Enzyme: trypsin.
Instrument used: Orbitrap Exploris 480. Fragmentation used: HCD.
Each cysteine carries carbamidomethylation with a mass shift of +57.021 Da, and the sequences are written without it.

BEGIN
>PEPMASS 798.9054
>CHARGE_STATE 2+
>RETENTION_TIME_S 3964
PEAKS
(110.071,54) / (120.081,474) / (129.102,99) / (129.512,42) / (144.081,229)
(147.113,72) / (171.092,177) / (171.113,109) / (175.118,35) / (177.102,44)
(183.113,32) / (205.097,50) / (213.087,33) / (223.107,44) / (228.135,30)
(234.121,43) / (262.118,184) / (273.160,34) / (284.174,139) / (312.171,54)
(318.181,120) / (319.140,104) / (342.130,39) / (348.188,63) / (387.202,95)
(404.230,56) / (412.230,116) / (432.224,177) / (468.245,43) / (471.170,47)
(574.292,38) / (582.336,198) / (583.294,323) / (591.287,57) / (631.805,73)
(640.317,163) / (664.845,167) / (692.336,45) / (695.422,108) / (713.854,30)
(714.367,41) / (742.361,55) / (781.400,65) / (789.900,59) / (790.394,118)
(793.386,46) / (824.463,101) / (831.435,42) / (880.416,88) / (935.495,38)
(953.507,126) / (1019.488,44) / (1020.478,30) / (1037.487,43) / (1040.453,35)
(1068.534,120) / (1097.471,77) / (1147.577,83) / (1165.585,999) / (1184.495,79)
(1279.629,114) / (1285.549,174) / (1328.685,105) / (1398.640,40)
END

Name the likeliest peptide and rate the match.
IGFNPDEEIGLGAHK
Confidence: 0.99

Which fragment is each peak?
y1 at 147.11, y2 at 284.17, y4 at 412.23, y6 at 582.34, y7 at 695.42, y8 at 824.46, y9 at 953.51, y10 at 1068.53, y11 at 1165.59, y11 2+ at 583.29, y12 at 1279.63, y12 2+ at 640.32, y13 2+ at 713.85, y14 2+ at 742.36, b2 at 171.11, b3 at 318.18, b4 at 432.22, y1-H2O at 129.10, y9-H2O at 935.50, y11-H2O at 1147.58, y11-H2O 2+ at 574.29, y12-NH3 2+ at 631.81, a4 at 404.23, p-H2O 2+ at 789.90, p-NH3 2+ at 790.39, int. GF-CO at 177.10, int. GF at 205.10, int. PD at 213.09, int. GLG at 228.14, int. FN at 262.12, int. GFN at 319.14, int. PDE at 342.13, int. PDEE at 471.17, imm H at 110.07, imm F at 120.08

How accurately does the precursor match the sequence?
The theoretical m/z is 798.9045, which gives an error of +1.2 ppm.

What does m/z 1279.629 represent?
m/z 1279.629: y12, the last 12 residues (NPDEEIGLGAHK), charge 1+.

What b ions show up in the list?
b2, b3 and b4.